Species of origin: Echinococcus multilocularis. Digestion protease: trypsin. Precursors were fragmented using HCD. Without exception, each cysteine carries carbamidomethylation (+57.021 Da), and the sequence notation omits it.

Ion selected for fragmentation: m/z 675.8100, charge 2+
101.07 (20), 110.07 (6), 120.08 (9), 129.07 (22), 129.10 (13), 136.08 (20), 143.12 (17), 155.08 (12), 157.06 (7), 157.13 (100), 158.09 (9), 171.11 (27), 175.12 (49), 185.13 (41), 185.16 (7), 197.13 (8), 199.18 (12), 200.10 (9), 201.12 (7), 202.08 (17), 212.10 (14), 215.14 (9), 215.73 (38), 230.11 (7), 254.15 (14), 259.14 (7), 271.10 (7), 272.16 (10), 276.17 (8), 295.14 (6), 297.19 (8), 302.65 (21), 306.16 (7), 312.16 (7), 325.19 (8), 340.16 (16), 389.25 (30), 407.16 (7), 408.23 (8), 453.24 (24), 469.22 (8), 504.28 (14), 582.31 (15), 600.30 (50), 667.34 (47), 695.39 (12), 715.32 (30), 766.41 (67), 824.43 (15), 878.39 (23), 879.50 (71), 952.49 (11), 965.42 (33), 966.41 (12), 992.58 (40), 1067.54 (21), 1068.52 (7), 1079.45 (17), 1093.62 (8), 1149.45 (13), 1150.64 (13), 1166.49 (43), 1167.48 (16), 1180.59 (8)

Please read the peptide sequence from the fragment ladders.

With m/z 675.8100 and charge 2+, the precursor has a neutral mass of 1349.605 Da.

Start at 19.018 (water plus a proton) and follow the y series from the C-terminus:
y1 175.12: +156.10 = R
y2 306.16: +131.04 = M
y4 600.30: +294.14 = tentatively F + F
y5 715.32: +115.02 = D
y6 878.39: +163.07 = Y
y7 965.42: +87.03 = S
y8 1079.45: +114.03 = N
y9 1166.49: +87.04 = S
Taking the last y ion from MH+ leaves 184.12 = a mass that would fit A + L/I

Reading the b ions from the N-terminus, with a proton (1.007) as the start:
b2 185.13: +184.12 = a mass that would fit A + L/I
b3 272.16: +87.03 = S

Together the steps give (184.12 Da)SNSYD(294.14 Da)MR, with each open stretch written as its mass.

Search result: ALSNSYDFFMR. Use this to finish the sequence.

The gap of 184.12 is AL, calculated 184.121.
The gap of 294.14 is FF, calculated 294.137.
Peptide mass: 1349.607 Da (calculated).

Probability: 0.99
Peak labels: 175.12: y1, 306.16: y2, 600.30: y4, 715.32: y5, 878.39: y6, 965.42: y7, 1079.45: y8, 1166.49: y9, 185.13: b2, 272.16: b3, 158.09: y1-NH3, 254.15: b3-H2O, 157.13: a2, 120.08: immonium F, 136.08: immonium Y
Probable co-eluting peptide: GAAGTLLVYDITR [z=2] - 129.07: b2, 200.10: b3, 276.17: y2, 389.25: y3, 504.28: y4, 667.34: y5, 766.41: y6, 879.50: y7, 992.58: y8, 1093.62: y9, 1150.64: y10